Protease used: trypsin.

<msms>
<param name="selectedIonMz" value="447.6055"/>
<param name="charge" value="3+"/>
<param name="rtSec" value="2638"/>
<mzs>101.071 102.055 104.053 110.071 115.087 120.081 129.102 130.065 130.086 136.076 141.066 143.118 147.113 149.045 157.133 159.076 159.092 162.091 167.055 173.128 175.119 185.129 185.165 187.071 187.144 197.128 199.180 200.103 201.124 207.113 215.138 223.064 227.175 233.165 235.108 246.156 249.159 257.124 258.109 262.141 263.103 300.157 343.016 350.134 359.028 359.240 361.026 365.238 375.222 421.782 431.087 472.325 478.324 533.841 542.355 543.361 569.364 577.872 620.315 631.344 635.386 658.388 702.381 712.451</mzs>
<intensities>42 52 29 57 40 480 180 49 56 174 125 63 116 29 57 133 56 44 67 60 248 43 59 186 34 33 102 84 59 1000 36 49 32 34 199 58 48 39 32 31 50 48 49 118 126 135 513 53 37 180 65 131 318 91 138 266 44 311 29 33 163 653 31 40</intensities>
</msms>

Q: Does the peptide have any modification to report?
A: None to report.

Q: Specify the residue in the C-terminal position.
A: Arginine (R)

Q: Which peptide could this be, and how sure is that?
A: ADAQIITLALRR
Reliability: confident
Not ruled out: none

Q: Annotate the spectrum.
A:
| m/z | ion |
|---|---|
| 175.119 | y1+ +R |
| 365.238 | y6++ |
| 421.782 | y7++ +I |
| 478.324 | y8++ +I |
| 542.355 | y9++ +Q |
| 577.872 | y10++ +A |
| 635.386 | y11++ +D |
| 187.071 | b2+ +AD |
| 258.109 | b3+ +A |
| 712.451 | y6-NH3+ |
| 533.841 | y9-NH3++ |
| 569.364 | y10-NH3++ |
| 159.076 | a2+ |
| 101.071 | imm Q |

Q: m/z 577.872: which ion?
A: The peak at m/z 577.872 belongs to y10++, i.e. the last 10 residues (AQIITLALRR), charge 2+.